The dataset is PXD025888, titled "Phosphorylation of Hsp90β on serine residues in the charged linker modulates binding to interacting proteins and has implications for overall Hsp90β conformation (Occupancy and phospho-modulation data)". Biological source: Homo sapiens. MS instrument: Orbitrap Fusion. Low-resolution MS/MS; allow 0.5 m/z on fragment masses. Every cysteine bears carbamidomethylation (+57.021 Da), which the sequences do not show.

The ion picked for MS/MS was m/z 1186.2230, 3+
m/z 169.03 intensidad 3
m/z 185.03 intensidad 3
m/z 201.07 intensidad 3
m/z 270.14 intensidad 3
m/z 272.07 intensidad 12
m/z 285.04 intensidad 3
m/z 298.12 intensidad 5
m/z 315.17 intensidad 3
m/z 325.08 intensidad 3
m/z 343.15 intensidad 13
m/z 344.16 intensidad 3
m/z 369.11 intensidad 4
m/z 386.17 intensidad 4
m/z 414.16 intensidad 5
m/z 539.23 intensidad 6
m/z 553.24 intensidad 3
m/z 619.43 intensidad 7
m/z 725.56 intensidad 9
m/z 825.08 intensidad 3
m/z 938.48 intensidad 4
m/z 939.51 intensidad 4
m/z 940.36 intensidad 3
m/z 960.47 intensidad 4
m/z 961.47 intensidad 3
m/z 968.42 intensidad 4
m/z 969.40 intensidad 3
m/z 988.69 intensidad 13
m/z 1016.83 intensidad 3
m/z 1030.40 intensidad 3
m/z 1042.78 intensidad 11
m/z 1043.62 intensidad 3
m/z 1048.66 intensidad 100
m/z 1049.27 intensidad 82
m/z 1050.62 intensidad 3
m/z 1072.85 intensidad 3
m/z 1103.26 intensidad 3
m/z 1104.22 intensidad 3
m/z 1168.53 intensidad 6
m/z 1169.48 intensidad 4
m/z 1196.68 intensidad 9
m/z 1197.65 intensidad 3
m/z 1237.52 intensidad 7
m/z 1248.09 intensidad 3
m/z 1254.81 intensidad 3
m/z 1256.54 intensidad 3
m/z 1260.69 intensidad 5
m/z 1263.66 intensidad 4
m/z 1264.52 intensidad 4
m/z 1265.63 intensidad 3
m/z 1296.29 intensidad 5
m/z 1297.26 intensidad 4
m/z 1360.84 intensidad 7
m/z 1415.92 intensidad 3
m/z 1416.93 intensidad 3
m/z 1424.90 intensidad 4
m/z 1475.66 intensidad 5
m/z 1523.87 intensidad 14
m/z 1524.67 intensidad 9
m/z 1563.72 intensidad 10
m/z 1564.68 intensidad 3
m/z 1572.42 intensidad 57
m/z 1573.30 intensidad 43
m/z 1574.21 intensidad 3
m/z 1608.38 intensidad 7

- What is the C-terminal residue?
  Arginine, written R.

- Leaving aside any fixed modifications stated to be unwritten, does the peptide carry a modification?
  Yes, namely a heavy SILAC label on R33 and a heavy SILAC label on R34.

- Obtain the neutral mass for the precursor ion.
  The value is 3555.647 Da, the product of (m/z − 1.00728) and 3.

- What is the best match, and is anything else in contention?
  AAEAAPPTQEAQGETEPTEQAPDALEQAADTSR(+10)R(+10)
ID confidence: confident

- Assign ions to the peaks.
  * 185.03 = y1 +R(+10)
* 539.23 = y4 +TSR(+10)
* 270.14 = y4^2
* 1237.52 = y11
* 619.43 = y11^2
* 725.56 = y13^2 +PD
* 988.69 = y18^2
* 1196.68 = y22^2
* 1260.69 = y23^2 +Q
* 1296.29 = y24^2 +A
* 1523.87 = y28^2
* 1572.42 = y29^2 +P
* 1048.66 = y29^3
* 272.07 = b3 +AAE
* 343.15 = b4 +A
* 414.16 = b5 +A
* 325.08 = b4-H2O
* 315.17 = a4
* 386.17 = a5
* 1042.78 = y29-H2O^3 or y29-NH3^3

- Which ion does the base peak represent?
  The peak at m/z 1048.66 is the ion y29^3, which here means the last 29 residues (PPTQEAQGETEPTEQAPDALEQAADTSRR), charge 3+.